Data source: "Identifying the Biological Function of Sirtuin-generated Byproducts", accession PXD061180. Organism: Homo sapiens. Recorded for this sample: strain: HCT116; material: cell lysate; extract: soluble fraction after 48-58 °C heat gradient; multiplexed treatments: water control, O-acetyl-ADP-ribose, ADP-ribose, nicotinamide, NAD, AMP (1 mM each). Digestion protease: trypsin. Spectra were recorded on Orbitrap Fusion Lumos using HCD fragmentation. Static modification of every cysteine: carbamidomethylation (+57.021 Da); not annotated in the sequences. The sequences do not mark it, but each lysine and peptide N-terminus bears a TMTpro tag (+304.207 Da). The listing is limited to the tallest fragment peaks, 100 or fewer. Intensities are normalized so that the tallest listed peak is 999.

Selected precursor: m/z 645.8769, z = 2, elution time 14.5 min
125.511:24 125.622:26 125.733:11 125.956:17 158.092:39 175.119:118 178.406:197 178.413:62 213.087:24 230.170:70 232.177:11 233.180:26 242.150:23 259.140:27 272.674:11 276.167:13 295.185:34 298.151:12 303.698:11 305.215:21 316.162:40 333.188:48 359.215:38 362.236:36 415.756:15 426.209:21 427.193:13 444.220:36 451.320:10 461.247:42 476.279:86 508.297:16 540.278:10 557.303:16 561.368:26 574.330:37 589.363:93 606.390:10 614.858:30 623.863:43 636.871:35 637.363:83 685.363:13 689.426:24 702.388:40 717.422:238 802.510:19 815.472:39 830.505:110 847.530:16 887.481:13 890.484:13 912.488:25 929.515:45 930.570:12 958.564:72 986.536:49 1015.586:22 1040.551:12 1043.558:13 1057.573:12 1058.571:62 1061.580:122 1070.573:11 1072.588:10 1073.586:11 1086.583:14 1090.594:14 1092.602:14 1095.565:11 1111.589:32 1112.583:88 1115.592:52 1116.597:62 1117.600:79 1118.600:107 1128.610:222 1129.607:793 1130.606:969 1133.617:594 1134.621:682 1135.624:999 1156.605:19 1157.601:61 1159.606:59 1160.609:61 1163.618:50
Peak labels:
m/z 175.119: y1+ +R
m/z 276.167: y2+ +T
m/z 333.188: y3+ +G
m/z 461.247: y4+ +Q
m/z 574.330: y5+ +L
m/z 702.388: y6+ +Q
m/z 815.472: y7+ +L
m/z 929.515: y8+ +N
m/z 362.236: b1+ +G
m/z 476.279: b2+ +N
m/z 589.363: b3+ +L
m/z 717.422: b4+ +Q
m/z 830.505: b5+ +L
m/z 958.564: b6+ +Q
m/z 1015.586: b7+ +G
m/z 158.092: y1-NH3+
m/z 259.140: y2-NH3+
m/z 316.162: y3-NH3+
m/z 444.220: y4-NH3+
m/z 557.303: y5-NH3+
m/z 685.363: y6-NH3+
m/z 912.488: y8-NH3+
m/z 561.368: a3+
m/z 689.426: a4+
m/z 802.510: a5+
m/z 930.570: a6+
m/z 636.871: p-H2O++
m/z 637.363: p-NH3++
m/z 305.215: tag ion
Likeliest peptide: GNLQLQGTR
Match confidence: firm, 99%
Modifications: only the fixed ones | Chemical formula: C48[13C]7H96N16[15N]2O17 | Calculated mass: 1289.7376 Da | Mass error: +1.2 ppm | Matched intensity: 19% | Bonds covered: 8 of 8 | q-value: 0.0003 | From protein: Chondroitin sulfate proteoglycan 4 (CSPG4, Q6UVK1) | Organism: Homo sapiens | Neutral mass: 1289.739 Da